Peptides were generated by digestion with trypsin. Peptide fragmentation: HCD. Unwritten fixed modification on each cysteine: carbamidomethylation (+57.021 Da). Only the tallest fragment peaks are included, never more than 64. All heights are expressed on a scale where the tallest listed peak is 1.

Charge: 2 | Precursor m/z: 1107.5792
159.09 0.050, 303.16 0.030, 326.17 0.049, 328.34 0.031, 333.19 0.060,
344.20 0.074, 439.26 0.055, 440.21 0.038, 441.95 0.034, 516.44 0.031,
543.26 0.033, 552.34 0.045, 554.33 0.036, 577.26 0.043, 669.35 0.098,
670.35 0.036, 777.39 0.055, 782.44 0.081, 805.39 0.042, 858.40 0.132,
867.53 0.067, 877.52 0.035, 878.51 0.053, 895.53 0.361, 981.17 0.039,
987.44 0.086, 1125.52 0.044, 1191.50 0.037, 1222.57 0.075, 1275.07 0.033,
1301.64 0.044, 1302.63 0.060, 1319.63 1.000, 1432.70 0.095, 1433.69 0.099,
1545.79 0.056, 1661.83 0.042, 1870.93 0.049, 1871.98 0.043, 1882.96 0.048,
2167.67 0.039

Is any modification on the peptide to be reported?
None.

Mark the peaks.
| m/z | ion |
|---|---|
| 333.19 | y2 +WK |
| 577.26 | y4 +DE |
| 777.39 | y6 +SL |
| 1125.52 | y9 +SNF |
| 1222.57 | y10 +P |
| 1319.63 | y11 +P |
| 1432.70 | y12 +L |
| 1545.79 | y13 +L |
| 1870.93 | y16 +PLD |
| 344.20 | b3 +KTN |
| 554.33 | b5 +PL |
| 669.35 | b6 +D |
| 782.44 | b7 +L |
| 895.53 | b8 +L |
| 877.52 | b8-18 |
| 878.51 | b8-17 |
| 867.53 | a8 |
| 439.26 | internal PLDL |
| 440.21 | internal NPLD |
| 552.34 | internal PLDLL |
| 159.09 | imm(W) |

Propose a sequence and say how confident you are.
KTNPLDLLPPSNFSLDEWK
Certainty: near certain, 99%
Alternatives: none close

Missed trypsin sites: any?
1, namely after K1.

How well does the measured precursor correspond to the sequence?
Since the calculated m/z is 1107.5757, the error works out to +3.2 ppm.

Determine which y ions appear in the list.
y2, y4, y6, y9, y10, y11, y12, y13 and y16.

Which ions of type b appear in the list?
b3, b5, b6, b7 and b8.